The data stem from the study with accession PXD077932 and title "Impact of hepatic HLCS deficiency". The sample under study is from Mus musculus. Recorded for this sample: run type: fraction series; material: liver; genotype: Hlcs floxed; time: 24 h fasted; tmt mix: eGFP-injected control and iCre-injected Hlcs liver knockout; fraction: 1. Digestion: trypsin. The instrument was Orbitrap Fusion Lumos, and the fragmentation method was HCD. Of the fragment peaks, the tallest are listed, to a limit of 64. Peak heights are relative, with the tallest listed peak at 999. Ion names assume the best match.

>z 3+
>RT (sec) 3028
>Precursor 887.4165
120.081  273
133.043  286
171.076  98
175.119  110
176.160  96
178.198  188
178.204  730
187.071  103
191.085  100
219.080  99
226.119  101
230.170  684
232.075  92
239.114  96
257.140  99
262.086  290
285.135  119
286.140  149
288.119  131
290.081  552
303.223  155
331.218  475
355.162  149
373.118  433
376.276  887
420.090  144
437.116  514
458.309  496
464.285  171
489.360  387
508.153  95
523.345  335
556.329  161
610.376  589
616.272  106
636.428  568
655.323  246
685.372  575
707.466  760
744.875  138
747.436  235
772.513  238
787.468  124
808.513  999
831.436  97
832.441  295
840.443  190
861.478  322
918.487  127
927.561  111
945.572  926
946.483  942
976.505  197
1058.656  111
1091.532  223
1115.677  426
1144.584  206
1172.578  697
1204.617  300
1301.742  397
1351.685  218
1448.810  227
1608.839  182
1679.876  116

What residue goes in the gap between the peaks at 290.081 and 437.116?
Subtraction gives 147.035, which matches the residue mass of methionine (M) with oxidation (147.035).

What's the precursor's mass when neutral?
The neutral mass is 2659.228 Da, from (m/z − 1.00728) × 3.

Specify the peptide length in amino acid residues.
Number of residues: 22.

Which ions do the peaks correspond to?
120.081 [F immonium], 133.043 [a1], 187.071 [GE internal], 191.085 [M[Oxidation]A-28 internal], 219.080 [M[Oxidation]A internal], 230.170 [whole tag], 232.075 [AC[Carbamidomethyl] internal], 239.114 [HT internal], 262.086 [a2], 286.140 [GEV internal], 288.119 [TGE internal], 290.081 [b2], 373.118 [b3-64], 376.276 [y1], 437.116 [b3], 464.285 [y6-18(2+)], 489.360 [y2], 508.153 [b4], 636.428 [y3], 707.466 [y4], 808.513 [y5], 831.436 [y13-18(2+)], 840.443 [y13(2+)], 927.561 [y6-18], 945.572 [y6], 1058.656 [y7], 1115.677 [y8], 1301.742 [y10], 1448.810 [y11], 1608.839 [y12], 1679.876 [y13]

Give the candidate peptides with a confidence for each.
C[Carbamidomethyl]EM[Oxidation]ASTGEVAC[Carbamidomethyl]FGEGIHTAFLK[TMT6plex] (very high, 99%)

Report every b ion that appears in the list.
b2, b3 and b4.